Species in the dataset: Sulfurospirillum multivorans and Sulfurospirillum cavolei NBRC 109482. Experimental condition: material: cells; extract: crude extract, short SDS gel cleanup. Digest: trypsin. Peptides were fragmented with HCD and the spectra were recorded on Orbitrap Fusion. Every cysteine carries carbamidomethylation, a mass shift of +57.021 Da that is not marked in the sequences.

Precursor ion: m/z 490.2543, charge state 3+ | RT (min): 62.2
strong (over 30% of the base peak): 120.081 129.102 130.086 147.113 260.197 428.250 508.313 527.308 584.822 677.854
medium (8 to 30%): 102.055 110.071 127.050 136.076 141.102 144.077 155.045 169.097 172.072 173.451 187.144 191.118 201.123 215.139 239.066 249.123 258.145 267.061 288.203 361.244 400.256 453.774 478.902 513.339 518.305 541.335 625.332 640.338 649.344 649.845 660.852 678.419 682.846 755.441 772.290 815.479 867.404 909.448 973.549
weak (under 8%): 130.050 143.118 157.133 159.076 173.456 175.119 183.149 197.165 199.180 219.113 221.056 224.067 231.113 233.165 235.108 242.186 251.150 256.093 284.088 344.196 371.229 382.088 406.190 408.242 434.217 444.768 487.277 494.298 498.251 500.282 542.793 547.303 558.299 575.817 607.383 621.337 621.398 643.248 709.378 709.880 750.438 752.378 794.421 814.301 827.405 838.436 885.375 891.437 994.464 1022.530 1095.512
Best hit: NGEDFRELFTLK - 99%
Calculated monoisotopic mass: 1467.7358 Da
Error: +3.6 ppm
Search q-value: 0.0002
Assignments:
| m/z | ion |
|---|---|
| 147.113 | y1 |
| 260.197 | y2 |
| 361.244 | y3 |
| 508.313 | y4 |
| 621.398 | y5 |
| 750.438 | y6 |
| 453.774 | y7(2+) |
| 527.308 | y8(2+) |
| 584.822 | y9(2+) |
| 649.344 | y10(2+) |
| 677.854 | y11(2+) |
| 172.072 | b2 |
| 129.102 | y1-18 |
| 130.086 | y1-17 |
| 242.186 | y2-18 |
| 444.768 | y7-18(2+) |
| 518.305 | y8-18(2+) |
| 575.817 | y9-18(2+) |
| 640.338 | y10-18(2+) |
| 155.045 | b2-17 |
| 284.088 | b3-17 |
| 144.077 | a2 |
| 187.144 | int(TL-28) |
| 215.139 | int(TL) |
| 231.113 | int(FT-18) |
| 249.123 | int(FT) |
| 102.055 | imm(E) |
| 120.081 | imm(F) |
| 649.845 | y10(2+) 13C |